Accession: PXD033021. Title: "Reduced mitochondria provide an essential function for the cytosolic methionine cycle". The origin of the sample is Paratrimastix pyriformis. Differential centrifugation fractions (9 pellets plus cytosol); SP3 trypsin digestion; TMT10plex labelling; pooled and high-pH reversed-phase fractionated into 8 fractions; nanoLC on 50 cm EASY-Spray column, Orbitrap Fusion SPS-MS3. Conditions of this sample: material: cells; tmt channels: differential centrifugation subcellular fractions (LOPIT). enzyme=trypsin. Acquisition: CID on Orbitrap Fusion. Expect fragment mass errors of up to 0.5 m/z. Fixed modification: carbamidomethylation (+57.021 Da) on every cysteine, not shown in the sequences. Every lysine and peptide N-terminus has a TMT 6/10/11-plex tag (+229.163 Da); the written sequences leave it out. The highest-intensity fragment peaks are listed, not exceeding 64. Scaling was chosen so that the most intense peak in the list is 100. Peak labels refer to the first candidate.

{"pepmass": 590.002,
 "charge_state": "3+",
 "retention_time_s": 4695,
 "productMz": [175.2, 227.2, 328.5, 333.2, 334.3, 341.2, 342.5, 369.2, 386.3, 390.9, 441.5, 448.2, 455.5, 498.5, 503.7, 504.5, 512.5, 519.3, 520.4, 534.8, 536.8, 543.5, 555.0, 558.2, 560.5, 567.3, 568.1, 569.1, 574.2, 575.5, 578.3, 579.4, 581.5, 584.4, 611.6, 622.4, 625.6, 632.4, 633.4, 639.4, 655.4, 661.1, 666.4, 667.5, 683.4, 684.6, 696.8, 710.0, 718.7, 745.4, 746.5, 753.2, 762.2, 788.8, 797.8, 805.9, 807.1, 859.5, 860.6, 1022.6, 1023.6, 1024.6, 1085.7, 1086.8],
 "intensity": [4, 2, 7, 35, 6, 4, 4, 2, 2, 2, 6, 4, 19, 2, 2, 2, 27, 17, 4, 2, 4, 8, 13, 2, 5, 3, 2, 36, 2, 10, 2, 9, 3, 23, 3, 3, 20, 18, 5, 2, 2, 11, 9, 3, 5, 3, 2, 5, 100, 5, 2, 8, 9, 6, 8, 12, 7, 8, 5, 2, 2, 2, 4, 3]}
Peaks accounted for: 175.2 -> y1 | 333.2 -> y3 | 386.3 -> b1 | 448.2 -> y4 | 455.5 -> b6 2+ | 512.5 -> b7 2+ | 519.3 -> y5 | 520.4 -> y5 iso1 | 543.5 -> y10 2+ | 567.3 -> b3-NH3 | 569.1 -> b8 2+ | 584.4 -> b3 | 625.6 -> b9 2+ | 632.4 -> y6 | 633.4 -> y6 iso1 | 661.1 -> b10 2+ | 666.4 -> b4-NH3 | 667.5 -> b4-NH3 iso1 | 683.4 -> b4 | 684.6 -> b4 iso1 | 718.7 -> b11 2+ | 745.4 -> y7 | 746.5 -> y7 iso1 | 753.2 -> b12-H2O 2+ | 762.2 -> b12 2+ | 797.8 -> b13 2+ | 859.5 -> y8 | 860.6 -> y8 iso1 | 1023.6 -> b7 | 1085.7 -> y10 | 1086.8 -> y10 iso1
Sequences that fit:
1) RPTVPENLLADSAR [0.99]
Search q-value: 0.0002
Source protein: EGF-like domain-containing protein (PAPYR_3801, A0ABQ8ULK1)
Location: 107-120
Taxon: Paratrimastix pyriformis